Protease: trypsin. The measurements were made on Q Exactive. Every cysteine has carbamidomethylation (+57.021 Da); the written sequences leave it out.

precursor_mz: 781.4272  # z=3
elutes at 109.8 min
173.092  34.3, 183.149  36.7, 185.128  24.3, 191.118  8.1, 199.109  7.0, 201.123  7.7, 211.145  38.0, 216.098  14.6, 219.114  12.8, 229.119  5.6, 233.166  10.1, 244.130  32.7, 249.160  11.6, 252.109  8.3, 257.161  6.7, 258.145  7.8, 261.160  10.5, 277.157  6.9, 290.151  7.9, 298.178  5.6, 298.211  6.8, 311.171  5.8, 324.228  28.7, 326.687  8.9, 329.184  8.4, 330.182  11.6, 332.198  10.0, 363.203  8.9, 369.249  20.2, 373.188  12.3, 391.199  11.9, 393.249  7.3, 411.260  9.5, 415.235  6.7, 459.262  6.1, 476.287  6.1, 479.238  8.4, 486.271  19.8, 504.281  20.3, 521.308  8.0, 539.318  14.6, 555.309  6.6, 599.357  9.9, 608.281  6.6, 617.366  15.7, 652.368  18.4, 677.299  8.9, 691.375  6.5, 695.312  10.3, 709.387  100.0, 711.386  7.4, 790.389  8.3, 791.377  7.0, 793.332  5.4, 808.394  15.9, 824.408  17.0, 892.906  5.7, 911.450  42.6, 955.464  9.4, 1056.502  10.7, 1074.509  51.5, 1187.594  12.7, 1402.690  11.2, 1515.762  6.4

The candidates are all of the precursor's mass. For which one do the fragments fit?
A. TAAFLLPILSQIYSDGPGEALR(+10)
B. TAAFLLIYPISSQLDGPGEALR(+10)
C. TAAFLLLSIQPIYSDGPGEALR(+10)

The answer is A. Match counts for b and y ions: 18 for A, 13 for B and 16 for C.

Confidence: 0.99
Fragment ions: 709.387 (y7) | 1074.509 (y10) | 911.450 (y9) | 211.145 (int. LP) | 183.149 (int. LP-CO) | 173.092 (b2) | 244.130 (b3) | 324.228 (int. LLP) | 185.128 (y1) | 504.281 (b5) | 369.249 (y3) | 486.271 (b5-H2O) | 652.368 (y6) | 824.408 (y8) | 617.366 (b6) | 216.098 (int. SQ) | 539.318 (int. PILSQ) | 219.114 (int. AF) | 1187.594 (y11) | 373.188 (b4-H2O) | 391.199 (b4) | 249.160 (int. IY-CO) | 1402.690 (y13) | 1056.502 (y10-H2O) | 261.160 (int. FL) | 233.166 (int. FL-CO) | 332.198 (int. AFL) | 599.357 (b6-H2O) | 411.260 (int. PILS) | 326.687 (y6++) | 363.203 (a4) | 329.184 (int. LSQ) | 191.118 (int. AF-CO) | 290.151 (int. AAF) | 201.123 (int. LS) | 277.157 (int. IY) | 298.211 (y2) | 555.309 (y5) | 691.375 (y7-H2O) | 1515.762 (y14) | 476.287 (a5) | 311.171 (int. LSQ-H2O)